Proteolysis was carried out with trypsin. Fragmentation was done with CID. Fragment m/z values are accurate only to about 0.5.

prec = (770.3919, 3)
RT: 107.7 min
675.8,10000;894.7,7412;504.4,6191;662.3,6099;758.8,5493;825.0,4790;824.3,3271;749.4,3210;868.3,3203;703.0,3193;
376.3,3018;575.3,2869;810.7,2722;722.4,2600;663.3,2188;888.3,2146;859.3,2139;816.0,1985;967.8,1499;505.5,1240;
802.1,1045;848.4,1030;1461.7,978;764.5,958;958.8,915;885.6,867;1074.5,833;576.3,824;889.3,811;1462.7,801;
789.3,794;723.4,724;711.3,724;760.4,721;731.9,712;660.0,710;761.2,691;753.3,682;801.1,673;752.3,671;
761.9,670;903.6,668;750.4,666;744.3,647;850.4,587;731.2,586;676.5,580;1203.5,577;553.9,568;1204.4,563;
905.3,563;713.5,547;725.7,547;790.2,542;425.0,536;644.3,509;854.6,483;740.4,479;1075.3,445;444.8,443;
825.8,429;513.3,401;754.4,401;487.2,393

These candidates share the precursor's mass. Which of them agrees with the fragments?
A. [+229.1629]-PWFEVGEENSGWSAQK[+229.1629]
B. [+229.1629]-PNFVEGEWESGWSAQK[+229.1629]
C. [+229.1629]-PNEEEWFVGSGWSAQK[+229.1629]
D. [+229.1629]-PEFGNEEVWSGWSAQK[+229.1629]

A ([+229.1629]-PWFEVGEENSGWSAQK[+229.1629]).

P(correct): 0.99
Fragment annotation: 376.3 is y1 | 487.2 is y2-NH3 | 504.4 is y2 | 505.5 is y2 isotope | 513.3 is b2 | 553.9 is y8^2+ | 575.3 is y3 | 576.3 is y3 isotope | 644.3 is y4-H2O | 662.3 is y4 | 663.3 is y4 isotope | 703.0 is b10^2+ | 711.3 is y11^2+ | 722.4 is b11-H2O^2+ | 764.5 is precursor-H2O^3+ | 789.3 is b4 | 824.3 is b12^2+ | 848.4 is y5 | 859.3 is b13-H2O^2+ or b13-NH3^2+ | 868.3 is b13^2+ | 888.3 is b5 | 889.3 is b5 isotope | 894.7 is b14-H2O^2+ | 903.6 is b14^2+ | 905.3 is y6 | 958.8 is b15-H2O^2+ or b15-NH3^2+ | 967.8 is b15^2+ | 1074.5 is b7 | 1075.3 is b7 isotope | 1203.5 is b8 | 1461.7 is b11 | 1462.7 is b11 isotope